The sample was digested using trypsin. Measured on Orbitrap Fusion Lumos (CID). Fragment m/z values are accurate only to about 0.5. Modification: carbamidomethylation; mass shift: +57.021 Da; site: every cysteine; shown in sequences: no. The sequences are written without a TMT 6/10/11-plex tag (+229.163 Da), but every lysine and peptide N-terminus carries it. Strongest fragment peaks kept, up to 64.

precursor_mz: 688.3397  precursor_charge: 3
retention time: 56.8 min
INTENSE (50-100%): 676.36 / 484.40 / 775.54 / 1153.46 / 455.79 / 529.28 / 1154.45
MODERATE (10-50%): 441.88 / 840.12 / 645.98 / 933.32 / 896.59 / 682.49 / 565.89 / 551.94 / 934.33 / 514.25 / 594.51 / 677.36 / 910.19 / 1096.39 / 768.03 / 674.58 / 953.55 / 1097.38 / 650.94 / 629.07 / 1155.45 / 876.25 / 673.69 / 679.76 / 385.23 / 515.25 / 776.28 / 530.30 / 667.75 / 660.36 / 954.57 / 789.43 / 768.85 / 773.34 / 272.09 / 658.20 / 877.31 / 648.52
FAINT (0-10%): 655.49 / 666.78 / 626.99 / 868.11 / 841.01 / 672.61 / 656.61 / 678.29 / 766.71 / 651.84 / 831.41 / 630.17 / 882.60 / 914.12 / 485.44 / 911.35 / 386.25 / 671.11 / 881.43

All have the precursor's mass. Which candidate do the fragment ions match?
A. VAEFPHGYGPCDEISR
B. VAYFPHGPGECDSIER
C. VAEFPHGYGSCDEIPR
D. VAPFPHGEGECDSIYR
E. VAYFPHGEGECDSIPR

C (VAEFPHGYGSCDEIPR).

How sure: very high
Interpreted peaks: 676.36 [b4+]; 484.40 [b7++]; 775.54 [b12++]; 1153.46 [y10+]; 455.79 [b6++]; 529.28 [b3+]; 1154.45 [y10+ M+1]; 840.12 [b13++]; 645.98 [y11++]; 933.32 [y8+]; 896.59 [b14++]; 682.49 [precursor-H2O+++]; 565.89 [b8++]; 514.25 [y4+]; 594.51 [b9++]; 677.36 [b4+ M+1]; 1096.39 [y9+]; 768.03 [y13++]; 1097.38 [y9+ M+1]; 876.25 [y7+]; 385.23 [y3+]; 515.25 [y4+ M+1]; 530.30 [b3+ M+1]; 789.43 [y6+]; 773.34 [b5+]; 272.09 [y2+]; 877.31 [y7+ M+1]; 868.11 [y15++]